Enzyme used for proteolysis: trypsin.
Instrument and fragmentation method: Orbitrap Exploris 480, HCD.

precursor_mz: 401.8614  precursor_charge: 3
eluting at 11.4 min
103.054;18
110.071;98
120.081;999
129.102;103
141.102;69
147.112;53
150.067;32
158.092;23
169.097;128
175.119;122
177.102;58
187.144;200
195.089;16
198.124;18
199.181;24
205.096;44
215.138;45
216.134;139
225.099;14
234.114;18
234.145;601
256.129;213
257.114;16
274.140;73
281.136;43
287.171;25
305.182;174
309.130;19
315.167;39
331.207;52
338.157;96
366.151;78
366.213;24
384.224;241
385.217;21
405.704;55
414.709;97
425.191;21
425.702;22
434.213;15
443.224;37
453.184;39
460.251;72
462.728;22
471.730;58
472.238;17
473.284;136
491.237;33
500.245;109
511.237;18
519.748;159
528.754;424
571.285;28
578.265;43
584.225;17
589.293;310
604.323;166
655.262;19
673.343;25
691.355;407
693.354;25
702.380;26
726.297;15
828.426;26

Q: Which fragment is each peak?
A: {"y1+ +R": 175.12, "y3+ +GV": 331.21, "y5+ +AA": 473.28, "y6+ +M": 604.32, "y7+ +S": 691.36, "y8+ +H": 828.43, "y8++": 414.71, "y9++ +G": 443.22, "y10++ +G": 471.73, "y11++ +G": 500.25, "y12++ +G": 528.75, "b2+ +FG": 205.10, "b6++": 257.11, "b8++ +SM": 366.15, "y1-NH3+": 158.09, "y4-NH3+": 385.22, "y7-H2O+": 673.34, "y8-H2O++": 405.70, "y9-H2O++": 434.21, "y10-H2O++": 462.73, "y11-H2O++": 491.24, "y12-H2O++": 519.75, "a2+": 177.10, "internal GH": 195.09, "internal HS": 225.10, "internal GGGH": 309.13, "immonium H": 110.07, "immonium F": 120.08}

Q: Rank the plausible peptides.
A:
* FGGGGHSMAAGVR 99%

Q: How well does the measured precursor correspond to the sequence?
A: The calculated value is m/z 401.8611, and the resulting error is +0.7 ppm.